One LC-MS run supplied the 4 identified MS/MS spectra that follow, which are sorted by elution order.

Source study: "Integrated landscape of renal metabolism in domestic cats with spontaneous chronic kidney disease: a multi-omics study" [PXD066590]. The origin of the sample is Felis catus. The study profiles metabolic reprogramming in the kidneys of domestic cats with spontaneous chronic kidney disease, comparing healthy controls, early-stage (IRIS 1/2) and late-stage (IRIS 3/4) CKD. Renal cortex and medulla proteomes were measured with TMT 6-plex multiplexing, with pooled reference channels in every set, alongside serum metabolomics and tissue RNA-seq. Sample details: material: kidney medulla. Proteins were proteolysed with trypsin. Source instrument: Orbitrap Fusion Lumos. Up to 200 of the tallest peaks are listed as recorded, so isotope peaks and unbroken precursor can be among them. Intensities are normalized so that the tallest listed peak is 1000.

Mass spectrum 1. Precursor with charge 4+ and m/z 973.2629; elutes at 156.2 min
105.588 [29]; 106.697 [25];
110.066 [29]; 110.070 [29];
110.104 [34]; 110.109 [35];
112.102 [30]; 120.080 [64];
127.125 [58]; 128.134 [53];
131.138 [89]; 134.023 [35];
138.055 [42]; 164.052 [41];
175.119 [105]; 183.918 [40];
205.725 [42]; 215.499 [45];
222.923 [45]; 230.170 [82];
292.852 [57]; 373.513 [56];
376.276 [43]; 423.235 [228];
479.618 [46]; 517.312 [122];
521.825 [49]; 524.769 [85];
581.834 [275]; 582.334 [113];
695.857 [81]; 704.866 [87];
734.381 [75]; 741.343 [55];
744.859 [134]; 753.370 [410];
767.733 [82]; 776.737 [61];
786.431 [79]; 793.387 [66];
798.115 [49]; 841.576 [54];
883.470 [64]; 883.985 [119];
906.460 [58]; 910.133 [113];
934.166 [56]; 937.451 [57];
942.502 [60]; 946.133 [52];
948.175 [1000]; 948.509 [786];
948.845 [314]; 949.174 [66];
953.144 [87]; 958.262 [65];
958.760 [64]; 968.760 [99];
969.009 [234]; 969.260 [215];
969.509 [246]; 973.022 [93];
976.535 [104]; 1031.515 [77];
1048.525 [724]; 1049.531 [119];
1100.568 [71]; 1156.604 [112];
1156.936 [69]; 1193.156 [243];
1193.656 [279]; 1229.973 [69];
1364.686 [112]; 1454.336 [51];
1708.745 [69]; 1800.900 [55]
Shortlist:
  (+229.16)-SSRPEFDWRDPLLLEEQLTADEILIRDTFR - 0.90
Chemical formula: C171[13C]4H274N45[15N]O54; Theoretical neutral mass: 3889.0213 Da; Explained intensity: 76%; Backbone bonds with an ion: 10 of 29; Taxon: Felis catus
Labelled peaks:
| m/z | ion |
|---|---|
| 120.08 | immonium F |
| 127.13 | tag reporter |
| 128.13 | tag reporter |
| 131.14 | tag reporter |
| 175.12 | y1 |
| 230.17 | intact tag |
| 423.24 | y3 |
| 517.31 | y8++ |
| 524.77 | b7++ |
| 581.83 | y9++ |
| 582.33 | y9++ iso1 |
| 695.86 | b9++ |
| 744.86 | b10-NH3++ |
| 753.37 | b10++ |
| 776.74 | b17+++ |
| 786.43 | b5 |
| 793.39 | b11-NH3++ |
| 906.46 | b13-NH3++ |
| 910.13 | b21+++ |
| 948.18 | y23+++ |
| 948.51 | y23+++ iso1 |
| 948.85 | y23+++ iso2 |
| 949.17 | y23+++ iso3 |
| 953.14 | b22+++ |
| 968.76 | p-H2O++++ |
| 969.01 | p-NH3++++ |
| 969.26 | p-NH3++++ iso1 |
| 969.51 | p-NH3++++ iso2 |
| 1048.53 | b7 |
| 1049.53 | b7 iso1 |
| 1100.57 | b16++ |
| 1156.60 | b27+++ |
| 1156.94 | b27+++ iso1 |
| 1193.16 | y20++ |
| 1193.66 | y20++ iso1 |
| 1364.69 | b21++ |

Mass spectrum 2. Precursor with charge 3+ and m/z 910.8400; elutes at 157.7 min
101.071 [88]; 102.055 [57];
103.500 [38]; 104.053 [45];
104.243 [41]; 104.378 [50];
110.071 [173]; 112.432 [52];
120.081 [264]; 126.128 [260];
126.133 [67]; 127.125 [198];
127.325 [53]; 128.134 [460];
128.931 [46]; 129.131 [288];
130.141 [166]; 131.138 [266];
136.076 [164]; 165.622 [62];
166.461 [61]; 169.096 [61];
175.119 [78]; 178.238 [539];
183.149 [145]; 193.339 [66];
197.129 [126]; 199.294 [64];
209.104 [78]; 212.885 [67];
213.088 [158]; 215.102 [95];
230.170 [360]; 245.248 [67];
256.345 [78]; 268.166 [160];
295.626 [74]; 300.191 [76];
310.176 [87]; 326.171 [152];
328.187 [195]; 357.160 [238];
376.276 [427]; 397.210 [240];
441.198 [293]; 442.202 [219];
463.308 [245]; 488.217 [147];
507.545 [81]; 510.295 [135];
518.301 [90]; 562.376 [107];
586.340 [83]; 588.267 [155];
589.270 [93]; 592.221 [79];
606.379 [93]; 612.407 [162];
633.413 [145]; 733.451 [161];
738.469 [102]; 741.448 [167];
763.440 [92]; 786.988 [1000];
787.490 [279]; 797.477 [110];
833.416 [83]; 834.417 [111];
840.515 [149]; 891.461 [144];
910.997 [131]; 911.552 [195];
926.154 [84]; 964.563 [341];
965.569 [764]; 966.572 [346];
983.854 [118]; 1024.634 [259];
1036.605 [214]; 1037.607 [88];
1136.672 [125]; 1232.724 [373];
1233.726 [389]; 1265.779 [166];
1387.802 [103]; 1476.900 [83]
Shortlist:
  (+42.01)-ATLC(+57.02)LTVNAGDPPLGALLAVEHVK(+229.16) - 0.99
Chemical formula: C119[13C]4H205N30[15N]O36S; Theoretical neutral mass: 2729.4989 Da; Explained intensity: 39%; Backbone bonds with an ion: 11 of 23; Taxon: Felis catus
Labelled peaks:
| m/z | ion |
|---|---|
| 102.06 | immonium E |
| 110.07 | immonium H |
| 126.13 | tag reporter |
| 126.13 | tag reporter |
| 127.13 | tag reporter |
| 128.13 | tag reporter |
| 129.13 | tag reporter |
| 130.14 | tag reporter |
| 131.14 | tag reporter |
| 215.10 | b2 |
| 230.17 | intact tag |
| 268.17 | int(PLG) |
| 300.19 | a3 |
| 310.18 | b3-H2O |
| 328.19 | b3 |
| 376.28 | y1 |
| 488.22 | b4 |
| 612.41 | y3 |
| 738.47 | y12++ |
| 741.45 | y4 |
| 786.99 | y13++ |
| 787.49 | y13++ iso1 |
| 840.52 | y5 |
| 1024.63 | y7 |
| 1265.78 | y10 |

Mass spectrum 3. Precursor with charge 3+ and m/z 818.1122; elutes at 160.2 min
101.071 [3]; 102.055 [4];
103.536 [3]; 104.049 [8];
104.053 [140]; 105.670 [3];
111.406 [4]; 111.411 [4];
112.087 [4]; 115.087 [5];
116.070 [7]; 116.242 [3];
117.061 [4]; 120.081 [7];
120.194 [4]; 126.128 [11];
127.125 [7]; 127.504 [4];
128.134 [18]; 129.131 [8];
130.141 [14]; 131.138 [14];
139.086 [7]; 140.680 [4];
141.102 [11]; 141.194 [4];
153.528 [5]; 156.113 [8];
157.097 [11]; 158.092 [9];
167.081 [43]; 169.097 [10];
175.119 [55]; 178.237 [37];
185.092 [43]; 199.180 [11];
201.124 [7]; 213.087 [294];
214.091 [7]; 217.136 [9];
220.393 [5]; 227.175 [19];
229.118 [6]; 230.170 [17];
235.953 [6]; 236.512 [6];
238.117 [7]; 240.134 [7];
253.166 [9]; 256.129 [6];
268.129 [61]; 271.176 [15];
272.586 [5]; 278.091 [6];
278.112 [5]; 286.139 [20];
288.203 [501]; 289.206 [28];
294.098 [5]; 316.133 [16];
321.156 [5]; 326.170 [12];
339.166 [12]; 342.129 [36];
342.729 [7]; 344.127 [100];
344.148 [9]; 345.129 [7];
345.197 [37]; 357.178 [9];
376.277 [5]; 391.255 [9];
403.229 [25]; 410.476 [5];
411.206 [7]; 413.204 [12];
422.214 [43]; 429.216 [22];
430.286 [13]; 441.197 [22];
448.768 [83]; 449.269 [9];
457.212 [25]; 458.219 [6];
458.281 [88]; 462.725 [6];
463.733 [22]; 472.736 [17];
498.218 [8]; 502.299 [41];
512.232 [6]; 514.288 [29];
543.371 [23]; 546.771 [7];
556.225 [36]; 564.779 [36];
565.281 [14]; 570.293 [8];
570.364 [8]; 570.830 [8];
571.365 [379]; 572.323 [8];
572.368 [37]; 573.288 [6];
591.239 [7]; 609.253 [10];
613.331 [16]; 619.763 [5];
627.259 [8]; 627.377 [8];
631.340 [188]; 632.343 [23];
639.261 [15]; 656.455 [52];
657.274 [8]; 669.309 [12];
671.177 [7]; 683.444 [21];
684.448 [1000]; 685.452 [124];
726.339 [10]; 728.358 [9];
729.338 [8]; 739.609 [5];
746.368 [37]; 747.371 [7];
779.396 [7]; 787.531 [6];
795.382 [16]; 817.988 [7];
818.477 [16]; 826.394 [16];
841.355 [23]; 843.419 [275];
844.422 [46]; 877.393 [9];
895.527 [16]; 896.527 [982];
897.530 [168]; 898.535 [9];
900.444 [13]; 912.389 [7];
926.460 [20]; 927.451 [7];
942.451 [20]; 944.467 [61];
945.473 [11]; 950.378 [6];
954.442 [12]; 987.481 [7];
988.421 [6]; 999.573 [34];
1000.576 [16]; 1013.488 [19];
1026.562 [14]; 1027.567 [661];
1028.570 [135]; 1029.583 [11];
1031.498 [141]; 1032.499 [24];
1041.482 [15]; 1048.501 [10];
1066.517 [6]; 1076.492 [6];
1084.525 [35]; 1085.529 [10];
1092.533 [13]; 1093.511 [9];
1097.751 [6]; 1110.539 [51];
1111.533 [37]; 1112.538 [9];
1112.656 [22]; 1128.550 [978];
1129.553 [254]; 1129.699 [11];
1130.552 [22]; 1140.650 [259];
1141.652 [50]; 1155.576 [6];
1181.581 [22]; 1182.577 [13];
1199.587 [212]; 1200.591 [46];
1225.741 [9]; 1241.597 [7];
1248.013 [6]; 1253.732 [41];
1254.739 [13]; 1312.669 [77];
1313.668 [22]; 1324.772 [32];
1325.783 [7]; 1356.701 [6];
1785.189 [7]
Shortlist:
  (+229.16)-DLLLPDMLLAPSTPDEVDLR - 0.99
Chemical formula: C106[13C]4H183N24[15N]O35S; Theoretical neutral mass: 2451.3134 Da; Explained intensity: 91%; Backbone bonds with an ion: 18 of 19; Taxon: Felis catus
Labelled peaks:
| m/z | ion |
|---|---|
| 102.06 | immonium E |
| 104.05 | immonium M |
| 112.09 | immonium R-NH3 |
| 126.13 | tag reporter |
| 127.13 | tag reporter |
| 128.13 | tag reporter |
| 129.13 | tag reporter |
| 130.14 | tag reporter |
| 131.14 | tag reporter |
| 141.10 | int(AP-CO) |
| 157.10 | int(PS-CO) |
| 158.09 | y1-NH3 |
| 167.08 | int(PS-H2O) |
| 169.10 | int(AP) |
| 175.12 | y1 |
| 185.09 | int(PS) |
| 199.18 | int(LL-CO) |
| 201.12 | int(EV-CO) |
| 213.09 | int(PD) |
| 214.09 | int(PD) iso1 |
| 227.18 | int(LL) |
| 229.12 | int(EV) |
| 230.17 | intact tag |
| 238.12 | int(APS-H2O) |
| 256.13 | int(APS) |
| 268.13 | int(PST-H2O) |
| 271.18 | y2-NH3 |
| 286.14 | int(PST) |
| 288.20 | y2 |
| 289.21 | y2 iso1 |
| 326.17 | int(LPD) |
| 342.13 | int(PDE) |
| 344.13 | int(PDM) |
| 345.13 | int(PDM) iso1 |
| 345.20 | b1 |
| 357.18 | int(APST) |
| 403.23 | y3 |
| 413.20 | y7-H2O++ |
| 422.21 | y7++ |
| 430.29 | a2 |
| 441.20 | int(PDEV) |
| 457.21 | int(LPDM) |
| 458.22 | int(LPDM) iso1 |
| 458.28 | b2 |
| 463.73 | y8-H2O++ |
| 472.74 | y8++ |
| 498.22 | int(PSTPD) |
| 502.30 | y4 |
| 543.37 | a3 |
| 556.23 | int(PDEVD) |
| 564.78 | y10++ |
| 565.28 | y10++ iso1 |
| 570.29 | int(PDMLL) |
| 571.37 | b3 |
| 572.37 | b3 iso1 |
| 613.33 | y5-H2O |
| 627.26 | int(PSTPDE) |
| 631.34 | y5 |
| 632.34 | y5 iso1 |
| 656.46 | a4 |
| 669.31 | int(PDEVDL) |
| 684.45 | b4 |
| 685.45 | b4 iso1 |
| 728.36 | y6-H2O |
| 729.34 | y6-NH3 |
| 746.37 | y6 |
| 747.37 | y6 iso1 |
| 826.39 | y7-NH3 |
| 843.42 | y7 |
| 844.42 | y7 iso1 |
| 896.53 | b6 |
| 897.53 | b6 iso1 |
| 898.54 | b6 iso2 |
| 926.46 | y8-H2O |
| 944.47 | y8 |
| 945.47 | y8 iso1 |
| 999.57 | a7 |
| 1000.58 | a7 iso1 |
| 1013.49 | y9-H2O |
| 1027.57 | b7 |
| 1028.57 | b7 iso1 |
| 1031.50 | y9 |
| 1032.50 | y9 iso1 |
| 1110.54 | y10-H2O |
| 1111.53 | y10-H2O iso1 |
| 1112.54 | y10-H2O iso2 |
| 1112.66 | a8 |
| 1128.55 | y10 |
| 1129.55 | y10 iso1 |
| 1130.55 | y10 iso2 |
| 1140.65 | b8 |
| 1141.65 | b8 iso1 |
| 1181.58 | y11-H2O |
| 1182.58 | y11-H2O iso1 |
| 1199.59 | y11 |
| 1200.59 | y11 iso1 |
| 1225.74 | a9 |
| 1253.73 | b9 |
| 1254.74 | b9 iso1 |
| 1312.67 | y12 |
| 1313.67 | y12 iso1 |
| 1324.77 | b10 |
| 1325.78 | b10 iso1 |

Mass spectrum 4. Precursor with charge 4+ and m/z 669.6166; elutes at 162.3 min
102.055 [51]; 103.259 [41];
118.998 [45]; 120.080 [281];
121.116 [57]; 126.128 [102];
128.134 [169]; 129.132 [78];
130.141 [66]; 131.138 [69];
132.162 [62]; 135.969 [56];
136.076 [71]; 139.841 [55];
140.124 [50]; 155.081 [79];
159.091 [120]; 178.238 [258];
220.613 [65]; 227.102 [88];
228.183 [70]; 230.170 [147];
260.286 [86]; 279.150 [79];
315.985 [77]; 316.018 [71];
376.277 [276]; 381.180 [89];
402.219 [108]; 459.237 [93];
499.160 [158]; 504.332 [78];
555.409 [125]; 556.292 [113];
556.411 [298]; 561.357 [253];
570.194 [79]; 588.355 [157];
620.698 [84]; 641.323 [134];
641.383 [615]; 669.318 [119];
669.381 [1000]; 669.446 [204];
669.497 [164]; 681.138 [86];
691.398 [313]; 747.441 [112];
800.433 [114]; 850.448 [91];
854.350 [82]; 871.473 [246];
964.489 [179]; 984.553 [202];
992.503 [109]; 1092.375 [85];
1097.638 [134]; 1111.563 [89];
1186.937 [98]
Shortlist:
  (+229.16)-LQEEAALLNQEFAEIWGQK(+229.16) - 0.90
Chemical formula: C116[13C]8H193N27[15N]2O36; Theoretical neutral mass: 2674.4372 Da; Explained intensity: 29%; Backbone bonds with an ion: 8 of 18; Taxon: Felis catus
Labelled peaks:
| m/z | ion |
|---|---|
| 102.06 | immonium E |
| 120.08 | immonium F |
| 126.13 | tag reporter |
| 128.13 | tag reporter |
| 129.13 | tag reporter |
| 130.14 | tag reporter |
| 131.14 | tag reporter |
| 159.09 | immonium W |
| 230.17 | intact tag |
| 376.28 | y1 |
| 504.33 | y2 |
| 561.36 | y3 |
| 747.44 | y4 |
| 800.43 | b5 |
| 871.47 | b6 |
| 984.55 | b7 |
| 1097.64 | b8 |